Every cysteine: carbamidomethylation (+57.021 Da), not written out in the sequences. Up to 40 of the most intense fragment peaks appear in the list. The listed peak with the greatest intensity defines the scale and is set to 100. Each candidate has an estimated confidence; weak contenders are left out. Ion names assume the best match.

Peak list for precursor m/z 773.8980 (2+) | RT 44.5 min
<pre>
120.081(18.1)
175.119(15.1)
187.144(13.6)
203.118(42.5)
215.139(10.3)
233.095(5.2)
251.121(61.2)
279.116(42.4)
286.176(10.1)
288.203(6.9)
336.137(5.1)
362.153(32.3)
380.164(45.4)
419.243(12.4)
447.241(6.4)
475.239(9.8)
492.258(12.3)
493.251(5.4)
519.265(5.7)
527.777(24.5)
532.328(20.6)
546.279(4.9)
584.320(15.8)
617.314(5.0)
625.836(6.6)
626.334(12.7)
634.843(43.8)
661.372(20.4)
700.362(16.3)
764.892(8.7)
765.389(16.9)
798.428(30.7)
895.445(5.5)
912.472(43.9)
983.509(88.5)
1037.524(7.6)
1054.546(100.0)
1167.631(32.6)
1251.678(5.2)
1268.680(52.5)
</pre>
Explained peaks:
ion	m/z
F immonium	120.08
y1	175.12
internal TL-28	187.14
internal TL	215.14
internal MT	233.10
a2	251.12
b2	279.12
internal TLA	286.18
y2	288.20
b3-18	362.15
b3	380.16
y3	419.24
b4-18	475.24
y8^2	492.26
b4	493.25
y9-17^2	519.27
y9^2	527.78
y4	532.33
b5-18	546.28
y10^2	584.32
b6-18	617.31
y11-18^2	625.84
y11-17^2	626.33
y11^2	634.84
y5	661.37
y12^2	700.36
parent-18^2	764.89
parent-17^2	765.39
y6	798.43
y7-17	895.45
y7	912.47
y8	983.51
y9-17	1037.52
y9	1054.55
y10	1167.63
y11	1268.68
Best candidate: FMTLAANHELMLR - confident
PTMs: none; Theoretical neutral mass: 1545.7796 Da; Mass error: +1.2 ppm; Bond coverage: 12 of 12; From protein: Coiled-coil domain-containing protein 89 (CCDC89, Q8N998); Location: 126-138; Species: Homo sapiens

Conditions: In terms of species, the sample is from Homo sapiens. Enzyme used for proteolysis: trypsin. Spectra were acquired by HCD fragmentation.